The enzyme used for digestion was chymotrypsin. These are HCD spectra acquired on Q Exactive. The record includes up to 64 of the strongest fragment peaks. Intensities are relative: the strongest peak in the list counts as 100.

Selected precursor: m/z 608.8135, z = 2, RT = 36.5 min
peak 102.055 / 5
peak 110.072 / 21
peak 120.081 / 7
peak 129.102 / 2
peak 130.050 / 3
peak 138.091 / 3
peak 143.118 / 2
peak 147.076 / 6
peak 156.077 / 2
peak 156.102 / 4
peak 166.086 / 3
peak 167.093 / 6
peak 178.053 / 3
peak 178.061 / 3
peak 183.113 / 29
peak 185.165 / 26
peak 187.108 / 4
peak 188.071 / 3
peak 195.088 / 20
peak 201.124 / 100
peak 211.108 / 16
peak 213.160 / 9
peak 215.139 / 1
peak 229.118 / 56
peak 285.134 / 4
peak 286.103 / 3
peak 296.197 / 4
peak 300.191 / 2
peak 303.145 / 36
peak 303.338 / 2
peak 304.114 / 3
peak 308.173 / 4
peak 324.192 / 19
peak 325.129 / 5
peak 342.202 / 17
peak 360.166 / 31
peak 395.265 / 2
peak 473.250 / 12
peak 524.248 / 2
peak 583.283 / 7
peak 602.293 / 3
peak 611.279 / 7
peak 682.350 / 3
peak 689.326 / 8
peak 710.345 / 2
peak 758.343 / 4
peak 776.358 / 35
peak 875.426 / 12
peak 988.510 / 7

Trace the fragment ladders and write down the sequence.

Given a precursor m/z of 608.8135 and a charge of 2+, the neutral mass equals 1215.612 Da.

From the C-terminus, the y series, with water plus one proton (19.018) as its origin:
y1 166.086: +147.068 = F
y2 303.145: +137.059 = H
y3 360.166: +57.021 = G
y4 473.250: +113.084 = L/I
y5 602.293: +129.043 = E
y6 689.326: +87.033 = S
y7 776.358: +87.032 = S
y8 875.426: +99.068 = V
y9 988.510: +113.084 = L/I
Last y -> MH+ (whole peptide): 228.11 = a gap, perhaps D + L/I, or E + V, or M + P

b ions, from the N-terminus, starting at a proton (1.007):
b2 229.118: +228.111 = a gap, perhaps D + L/I, or E + V, or M + P
b3 342.202: +113.084 = L/I

From these steps alone: [228.111]LVSSELGHF. L = Leu or Ile.

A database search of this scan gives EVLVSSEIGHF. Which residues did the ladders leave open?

228.111: EV, 228.111 by calculation
Peptide mass: 1215.614 Da (calculated).

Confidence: 99%
Matched peaks: a1 (102.055) | immonium H (110.072) | immonium F (120.081) | y1 (166.086) | int(GH-CO) (167.093) | int(VL-CO) (185.165) | int(VS) (187.108) | int(GH) (195.088) | a2 (201.124) | b2-H2O (211.108) | int(VL) (213.160) | b2 (229.118) | y2-H2O (285.134) | int(SSE-H2O) (286.103) | int(LVS) (300.191) | y2 (303.145) | int(SSE) (304.114) | int(IGH) (308.173) | b3-H2O (324.192) | b3 (342.202) | y3 (360.166) | y4 (473.250) | y5 (602.293) | y6 (689.326) | y7-H2O (758.343) | y7 (776.358) | y8 (875.426) | y9 (988.510)